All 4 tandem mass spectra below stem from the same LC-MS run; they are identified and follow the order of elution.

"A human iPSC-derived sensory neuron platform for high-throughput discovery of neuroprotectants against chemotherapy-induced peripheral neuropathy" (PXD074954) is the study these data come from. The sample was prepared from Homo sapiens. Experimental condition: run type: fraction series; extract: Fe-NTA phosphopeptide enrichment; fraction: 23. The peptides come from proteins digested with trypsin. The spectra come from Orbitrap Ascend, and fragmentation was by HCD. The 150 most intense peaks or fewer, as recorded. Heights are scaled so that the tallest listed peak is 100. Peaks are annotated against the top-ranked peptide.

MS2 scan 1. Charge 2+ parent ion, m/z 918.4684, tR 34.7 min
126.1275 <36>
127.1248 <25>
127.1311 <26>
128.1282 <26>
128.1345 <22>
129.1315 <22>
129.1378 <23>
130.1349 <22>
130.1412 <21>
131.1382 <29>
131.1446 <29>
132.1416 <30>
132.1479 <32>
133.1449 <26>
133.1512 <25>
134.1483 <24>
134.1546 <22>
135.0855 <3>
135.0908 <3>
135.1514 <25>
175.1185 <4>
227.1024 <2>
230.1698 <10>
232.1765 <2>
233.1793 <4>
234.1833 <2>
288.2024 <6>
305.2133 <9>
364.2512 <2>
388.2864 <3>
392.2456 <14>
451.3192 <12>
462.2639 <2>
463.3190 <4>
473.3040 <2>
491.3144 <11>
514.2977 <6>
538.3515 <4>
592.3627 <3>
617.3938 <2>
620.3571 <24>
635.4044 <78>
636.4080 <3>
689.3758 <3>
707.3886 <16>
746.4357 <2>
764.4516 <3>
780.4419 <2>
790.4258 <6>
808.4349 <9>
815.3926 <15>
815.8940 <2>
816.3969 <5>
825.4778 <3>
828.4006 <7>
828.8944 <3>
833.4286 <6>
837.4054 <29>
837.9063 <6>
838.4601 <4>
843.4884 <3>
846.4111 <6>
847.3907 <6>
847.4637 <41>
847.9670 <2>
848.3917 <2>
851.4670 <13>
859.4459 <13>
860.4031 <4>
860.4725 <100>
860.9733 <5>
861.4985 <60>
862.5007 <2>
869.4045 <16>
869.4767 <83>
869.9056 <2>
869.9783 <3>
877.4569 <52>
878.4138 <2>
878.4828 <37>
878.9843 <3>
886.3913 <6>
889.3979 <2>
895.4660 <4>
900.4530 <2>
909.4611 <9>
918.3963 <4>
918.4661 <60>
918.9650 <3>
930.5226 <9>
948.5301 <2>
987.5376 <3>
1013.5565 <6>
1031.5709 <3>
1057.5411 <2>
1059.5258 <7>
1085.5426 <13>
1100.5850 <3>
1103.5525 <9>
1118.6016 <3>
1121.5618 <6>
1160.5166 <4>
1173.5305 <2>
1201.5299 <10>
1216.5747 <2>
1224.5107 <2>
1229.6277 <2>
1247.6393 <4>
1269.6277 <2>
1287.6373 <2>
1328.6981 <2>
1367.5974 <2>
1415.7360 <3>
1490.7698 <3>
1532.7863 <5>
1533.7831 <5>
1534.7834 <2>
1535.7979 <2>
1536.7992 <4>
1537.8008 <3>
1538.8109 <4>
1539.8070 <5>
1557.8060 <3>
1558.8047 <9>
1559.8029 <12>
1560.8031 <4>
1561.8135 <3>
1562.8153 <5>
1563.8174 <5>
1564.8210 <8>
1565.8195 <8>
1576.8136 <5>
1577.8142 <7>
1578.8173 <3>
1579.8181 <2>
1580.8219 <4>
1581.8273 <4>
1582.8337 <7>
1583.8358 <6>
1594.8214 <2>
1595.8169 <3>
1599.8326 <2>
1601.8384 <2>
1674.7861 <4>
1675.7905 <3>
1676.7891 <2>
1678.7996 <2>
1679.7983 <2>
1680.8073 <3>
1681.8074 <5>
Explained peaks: [(126.1275, "reporter ion"), (127.1248, "reporter ion"), (127.1311, "reporter ion"), (128.1282, "reporter ion"), (128.1345, "reporter ion"), (129.1315, "reporter ion"), (129.1378, "reporter ion"), (130.1349, "reporter ion"), (130.1412, "reporter ion"), (131.1382, "reporter ion"), (131.1446, "reporter ion"), (132.1416, "reporter ion"), (132.1479, "reporter ion"), (133.1449, "reporter ion"), (133.1512, "reporter ion"), (134.1483, "reporter ion"), (134.1546, "reporter ion"), (135.1514, "reporter ion"), (227.1024, "int(PE)"), (305.2133, "cleaved tag"), (364.2512, "a1"), (392.2456, "b1"), (451.3192, "y1"), (463.3190, "a2"), (473.3040, "b2-H2O"), (491.3144, "b2"), (538.3515, "y2"), (592.3627, "a3"), (617.3938, "y3-H2O"), (620.3571, "b3"), (635.4044, "y3"), (636.4080, "y3 M+1"), (689.3758, "b4-H2O"), (707.3886, "b4"), (746.4357, "y4-H2O"), (764.4516, "y4"), (780.4419, "a5"), (790.4258, "b5-H2O"), (808.4349, "b5"), (843.4884, "y5-H2O"), (861.4985, "y5"), (862.5007, "y5 M+1"), (869.4767, "parent-H3PO4²⁺"), (869.9783, "parent-H3PO4²⁺ M+1"), (877.4569, "b6-H3PO4"), (909.4611, "parent-H2O²⁺"), (918.4661, "parent²⁺"), (918.9650, "parent²⁺ M+1"), (930.5226, "y6-H3PO4"), (1031.5709, "y7-H3PO4"), (1103.5525, "b8-H3PO4"), (1118.6016, "y8-H3PO4"), (1173.5305, "a8"), (1201.5299, "b8"), (1216.5747, "y8"), (1247.6393, "y9-H3PO4"), (1287.6373, "b10-H3PO4"), (1367.5974, "b10-H2O")]
Peptide: (+304.21)-SVESTS(+79.97)PEPSK(+304.21)
Reliability: secure
PTMs: a TMTpro tag on the N-terminus, phosphorylation on S6 and a TMTpro tag on K11
Share of listed intensity explained: 62%
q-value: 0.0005
Residues whose order the peaks leave open: none

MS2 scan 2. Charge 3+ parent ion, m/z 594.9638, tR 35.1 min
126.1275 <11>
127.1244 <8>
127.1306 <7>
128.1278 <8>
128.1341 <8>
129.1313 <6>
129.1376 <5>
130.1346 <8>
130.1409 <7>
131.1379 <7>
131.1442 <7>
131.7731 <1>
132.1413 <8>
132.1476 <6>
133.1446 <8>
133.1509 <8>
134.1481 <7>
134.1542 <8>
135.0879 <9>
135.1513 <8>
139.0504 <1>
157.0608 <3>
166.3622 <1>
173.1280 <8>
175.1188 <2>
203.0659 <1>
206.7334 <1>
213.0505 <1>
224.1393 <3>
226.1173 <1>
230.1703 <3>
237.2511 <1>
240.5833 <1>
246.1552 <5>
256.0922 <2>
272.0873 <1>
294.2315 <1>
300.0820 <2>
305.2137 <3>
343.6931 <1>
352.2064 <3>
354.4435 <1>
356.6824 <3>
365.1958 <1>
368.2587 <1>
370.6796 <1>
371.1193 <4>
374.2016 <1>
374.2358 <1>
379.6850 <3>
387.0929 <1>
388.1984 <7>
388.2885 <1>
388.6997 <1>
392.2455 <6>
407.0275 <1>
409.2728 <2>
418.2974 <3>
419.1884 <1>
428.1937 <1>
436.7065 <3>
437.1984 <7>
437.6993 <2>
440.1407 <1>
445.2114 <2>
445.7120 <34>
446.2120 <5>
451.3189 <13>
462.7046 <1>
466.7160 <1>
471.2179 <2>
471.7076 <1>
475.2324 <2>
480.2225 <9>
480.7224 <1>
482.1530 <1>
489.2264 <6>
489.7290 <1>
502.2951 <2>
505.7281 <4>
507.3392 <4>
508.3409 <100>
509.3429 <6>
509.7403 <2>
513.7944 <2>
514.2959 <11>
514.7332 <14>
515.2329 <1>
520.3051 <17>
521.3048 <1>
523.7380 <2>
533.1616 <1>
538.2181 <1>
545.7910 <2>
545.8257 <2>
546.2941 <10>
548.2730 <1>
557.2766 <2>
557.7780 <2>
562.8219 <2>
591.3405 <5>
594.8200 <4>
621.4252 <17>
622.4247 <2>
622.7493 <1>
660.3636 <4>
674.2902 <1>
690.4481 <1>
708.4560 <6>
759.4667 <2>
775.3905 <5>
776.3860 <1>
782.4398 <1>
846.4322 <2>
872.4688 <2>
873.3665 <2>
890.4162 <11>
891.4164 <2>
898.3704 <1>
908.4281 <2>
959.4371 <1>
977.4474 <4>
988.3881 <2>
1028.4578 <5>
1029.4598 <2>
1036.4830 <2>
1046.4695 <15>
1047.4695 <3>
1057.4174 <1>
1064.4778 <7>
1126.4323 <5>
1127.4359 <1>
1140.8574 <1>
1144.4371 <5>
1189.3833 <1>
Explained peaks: [(126.1275, "reporter ion"), (127.1244, "reporter ion"), (127.1306, "reporter ion"), (128.1278, "reporter ion"), (128.1341, "reporter ion"), (129.1313, "reporter ion"), (129.1376, "reporter ion"), (130.1346, "reporter ion"), (130.1409, "reporter ion"), (131.1379, "reporter ion"), (131.1442, "reporter ion"), (132.1413, "reporter ion"), (132.1476, "reporter ion"), (133.1446, "reporter ion"), (133.1509, "reporter ion"), (134.1481, "reporter ion"), (134.1542, "reporter ion"), (135.1513, "reporter ion"), (203.0659, "int(DS)"), (305.2137, "cleaved tag"), (392.2455, "b1"), (451.3189, "y1"), (502.2951, "b2-H2O"), (508.3409, "y2"), (509.3429, "y2 M+1"), (520.3051, "b2"), (521.3048, "b2 M+1"), (591.3405, "b3"), (621.4252, "y3"), (622.4247, "y3 M+1"), (660.3636, "b4-H3PO4"), (690.4481, "y4-H2O"), (708.4560, "y4"), (775.3905, "b5-H3PO4"), (873.3665, "b5"), (890.4162, "b6-H3PO4"), (891.4164, "b6-H3PO4 M+1"), (977.4474, "b7-H3PO4"), (988.3881, "b6"), (1057.4174, "b7-H2O"), (1064.4778, "b8-H3PO4"), (1144.4371, "b8-H2O")]
Peptide: (+304.21)-SQAS(+79.97)DDSSLGK(+304.21)
Reliability: secure
PTMs: a TMTpro tag on the N-terminus, phosphorylation on S4 and a TMTpro tag on K11
Share of listed intensity explained: 56%
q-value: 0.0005
Residues whose order the peaks leave open: S4-D5

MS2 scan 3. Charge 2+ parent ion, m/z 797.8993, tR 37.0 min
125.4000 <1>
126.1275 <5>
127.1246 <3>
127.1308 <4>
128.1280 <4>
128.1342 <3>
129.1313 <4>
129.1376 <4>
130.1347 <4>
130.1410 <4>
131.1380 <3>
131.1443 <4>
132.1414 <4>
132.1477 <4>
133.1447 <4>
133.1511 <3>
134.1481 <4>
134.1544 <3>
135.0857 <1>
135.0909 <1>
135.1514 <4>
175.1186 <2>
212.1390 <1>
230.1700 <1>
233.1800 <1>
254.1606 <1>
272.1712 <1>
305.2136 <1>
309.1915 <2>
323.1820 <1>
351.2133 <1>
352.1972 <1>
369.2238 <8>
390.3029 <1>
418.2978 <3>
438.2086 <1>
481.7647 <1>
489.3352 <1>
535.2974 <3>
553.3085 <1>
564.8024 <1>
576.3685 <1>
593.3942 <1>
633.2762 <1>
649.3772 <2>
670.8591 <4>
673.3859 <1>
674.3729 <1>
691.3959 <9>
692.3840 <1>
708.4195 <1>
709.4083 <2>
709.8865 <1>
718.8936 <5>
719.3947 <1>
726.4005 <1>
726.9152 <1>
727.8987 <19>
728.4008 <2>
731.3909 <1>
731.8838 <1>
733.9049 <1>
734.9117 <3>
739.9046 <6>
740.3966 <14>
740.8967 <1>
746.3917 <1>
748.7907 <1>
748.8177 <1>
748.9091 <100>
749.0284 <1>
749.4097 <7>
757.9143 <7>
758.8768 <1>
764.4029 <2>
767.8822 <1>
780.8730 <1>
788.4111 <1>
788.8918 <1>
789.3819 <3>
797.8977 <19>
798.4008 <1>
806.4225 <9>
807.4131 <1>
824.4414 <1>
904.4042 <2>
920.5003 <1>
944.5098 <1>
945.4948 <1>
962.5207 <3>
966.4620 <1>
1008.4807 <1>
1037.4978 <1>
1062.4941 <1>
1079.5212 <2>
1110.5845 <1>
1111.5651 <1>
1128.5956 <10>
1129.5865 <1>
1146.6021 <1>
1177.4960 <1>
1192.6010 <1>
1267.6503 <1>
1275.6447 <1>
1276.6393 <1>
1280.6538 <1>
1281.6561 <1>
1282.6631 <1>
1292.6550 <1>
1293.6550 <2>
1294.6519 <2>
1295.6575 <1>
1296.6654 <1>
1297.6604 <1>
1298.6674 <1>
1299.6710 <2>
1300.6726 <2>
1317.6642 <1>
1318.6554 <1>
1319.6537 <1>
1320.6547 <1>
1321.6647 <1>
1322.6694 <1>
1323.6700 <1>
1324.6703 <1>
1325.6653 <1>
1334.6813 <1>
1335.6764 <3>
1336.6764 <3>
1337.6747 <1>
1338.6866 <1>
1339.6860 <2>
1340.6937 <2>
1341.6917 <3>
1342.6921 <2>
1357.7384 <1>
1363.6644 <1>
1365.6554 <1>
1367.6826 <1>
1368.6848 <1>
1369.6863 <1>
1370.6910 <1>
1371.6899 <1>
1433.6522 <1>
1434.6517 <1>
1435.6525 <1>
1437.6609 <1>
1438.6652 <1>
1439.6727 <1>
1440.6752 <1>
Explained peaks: [(126.1275, "reporter ion"), (127.1246, "reporter ion"), (127.1308, "reporter ion"), (128.1280, "reporter ion"), (128.1342, "reporter ion"), (129.1313, "reporter ion"), (129.1376, "reporter ion"), (130.1347, "reporter ion"), (130.1410, "reporter ion"), (131.1380, "reporter ion"), (131.1443, "reporter ion"), (132.1414, "reporter ion"), (132.1477, "reporter ion"), (133.1447, "reporter ion"), (133.1511, "reporter ion"), (134.1481, "reporter ion"), (134.1544, "reporter ion"), (135.1514, "reporter ion"), (175.1186, "y1"), (254.1606, "y2-H2O"), (272.1712, "y2"), (305.2136, "cleaved tag"), (351.2133, "y3-H2O"), (352.1972, "y3-NH3"), (369.2238, "y3"), (390.3029, "a1"), (418.2978, "b1"), (481.7647, "b6²⁺"), (489.3352, "b2"), (535.2974, "y5-H3PO4"), (564.8024, "b8-H3PO4²⁺"), (576.3685, "b3"), (633.2762, "y5"), (673.3859, "b4-H2O"), (691.3959, "b4"), (748.9091, "parent-H3PO4²⁺"), (749.4097, "parent-H3PO4²⁺ M+1"), (788.4111, "b5-H2O"), (788.8918, "parent-H2O²⁺"), (789.3819, "y6"), (797.8977, "parent²⁺"), (798.4008, "parent²⁺ M+1"), (806.4225, "b5"), (904.4042, "y7"), (944.5098, "b6-H2O"), (945.4948, "b6-NH3"), (962.5207, "b6"), (1008.4807, "y9-H3PO4"), (1079.5212, "y10-H3PO4"), (1128.5956, "b8-H3PO4"), (1177.4960, "y10")]
Peptide: (+304.21)-LASDDRPS(+79.97)PPR
Reliability: secure
PTMs: a TMTpro tag on the N-terminus and phosphorylation on S8
Share of listed intensity explained: 64%
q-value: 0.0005
Residues whose order the peaks leave open: P7-S8

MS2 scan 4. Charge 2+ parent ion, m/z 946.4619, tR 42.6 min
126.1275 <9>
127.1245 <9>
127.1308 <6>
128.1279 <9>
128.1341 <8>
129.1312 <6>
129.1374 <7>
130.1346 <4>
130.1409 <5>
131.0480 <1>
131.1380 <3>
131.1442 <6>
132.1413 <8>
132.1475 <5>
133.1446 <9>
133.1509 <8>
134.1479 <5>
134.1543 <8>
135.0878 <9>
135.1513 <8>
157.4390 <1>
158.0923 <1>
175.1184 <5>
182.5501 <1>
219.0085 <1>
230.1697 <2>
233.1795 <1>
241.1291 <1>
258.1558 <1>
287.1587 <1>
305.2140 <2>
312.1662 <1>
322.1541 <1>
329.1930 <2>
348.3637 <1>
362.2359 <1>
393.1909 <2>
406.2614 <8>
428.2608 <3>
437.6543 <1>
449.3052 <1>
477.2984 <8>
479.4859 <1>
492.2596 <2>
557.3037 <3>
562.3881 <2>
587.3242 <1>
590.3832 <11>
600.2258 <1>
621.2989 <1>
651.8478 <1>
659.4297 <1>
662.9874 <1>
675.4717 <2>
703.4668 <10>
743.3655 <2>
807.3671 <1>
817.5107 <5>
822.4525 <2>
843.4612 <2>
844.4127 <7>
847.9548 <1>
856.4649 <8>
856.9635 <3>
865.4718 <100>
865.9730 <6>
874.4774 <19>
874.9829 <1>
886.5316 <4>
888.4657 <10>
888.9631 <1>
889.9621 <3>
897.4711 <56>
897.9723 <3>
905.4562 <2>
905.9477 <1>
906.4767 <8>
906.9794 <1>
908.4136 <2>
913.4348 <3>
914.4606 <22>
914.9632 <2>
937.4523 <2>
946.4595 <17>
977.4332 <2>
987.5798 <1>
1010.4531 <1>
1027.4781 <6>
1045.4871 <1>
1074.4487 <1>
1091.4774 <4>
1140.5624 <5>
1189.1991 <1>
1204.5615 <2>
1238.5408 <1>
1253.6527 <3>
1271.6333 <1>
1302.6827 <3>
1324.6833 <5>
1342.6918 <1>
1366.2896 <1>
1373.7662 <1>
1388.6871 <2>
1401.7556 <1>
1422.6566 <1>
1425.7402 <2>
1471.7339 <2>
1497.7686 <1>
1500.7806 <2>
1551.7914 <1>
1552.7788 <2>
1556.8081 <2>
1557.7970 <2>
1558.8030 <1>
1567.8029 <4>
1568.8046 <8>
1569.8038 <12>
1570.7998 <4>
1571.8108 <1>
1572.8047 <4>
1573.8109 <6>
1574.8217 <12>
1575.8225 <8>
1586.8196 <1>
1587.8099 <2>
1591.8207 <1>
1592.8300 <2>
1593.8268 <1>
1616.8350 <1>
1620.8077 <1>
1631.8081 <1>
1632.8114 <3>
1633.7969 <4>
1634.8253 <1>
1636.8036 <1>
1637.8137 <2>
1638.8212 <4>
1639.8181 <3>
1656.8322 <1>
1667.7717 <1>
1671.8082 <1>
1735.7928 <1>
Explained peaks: [(126.1275, "reporter ion"), (127.1245, "reporter ion"), (127.1308, "reporter ion"), (128.1279, "reporter ion"), (128.1341, "reporter ion"), (129.1312, "reporter ion"), (129.1374, "reporter ion"), (130.1346, "reporter ion"), (130.1409, "reporter ion"), (131.1380, "reporter ion"), (131.1442, "reporter ion"), (132.1413, "reporter ion"), (132.1475, "reporter ion"), (133.1446, "reporter ion"), (133.1509, "reporter ion"), (134.1479, "reporter ion"), (134.1543, "reporter ion"), (135.1513, "reporter ion"), (158.0923, "y1-NH3"), (175.1184, "y1"), (258.1558, "y2-CH4SO"), (305.2140, "cleaved tag"), (322.1541, "y2"), (329.1930, "y3-CH4SO"), (393.1909, "y3"), (406.2614, "b1"), (428.2608, "y4-CH4SO"), (449.3052, "a2"), (477.2984, "b2"), (492.2596, "y4"), (557.3037, "y5-CH4SO"), (562.3881, "a3"), (590.3832, "b3"), (621.2989, "y5"), (675.4717, "a4"), (703.4668, "b4"), (743.3655, "y7-CH4SO"), (807.3671, "y7"), (817.5107, "b5"), (844.4127, "y8-CH4SO"), (886.5316, "b6-H3PO4"), (897.4711, "parent-H3PO4²⁺"), (897.9723, "parent-H3PO4²⁺ M+1"), (908.4136, "y8"), (914.4606, "parent-CH4SO²⁺"), (914.9632, "parent-CH4SO²⁺ M+1"), (937.4523, "parent-H2O²⁺"), (946.4595, "parent²⁺"), (977.4332, "y9-H3PO4"), (987.5798, "b7-H3PO4"), (1091.4774, "y10-H3PO4"), (1204.5615, "y11-H3PO4"), (1238.5408, "y11-CH4SO"), (1302.6827, "b10-H3PO4"), (1388.6871, "y13-H3PO4"), (1401.7556, "b11-H3PO4"), (1422.6566, "y13-CH4SO")]
Peptide: (+304.21)-TALINS(+79.97)TGEEVAM(+15.99)R
Reliability: secure
PTMs: a TMTpro tag on the N-terminus, phosphorylation on S6 and oxidation on M13
Share of listed intensity explained: 50%
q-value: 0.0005
Residues whose order the peaks leave open: G8-E9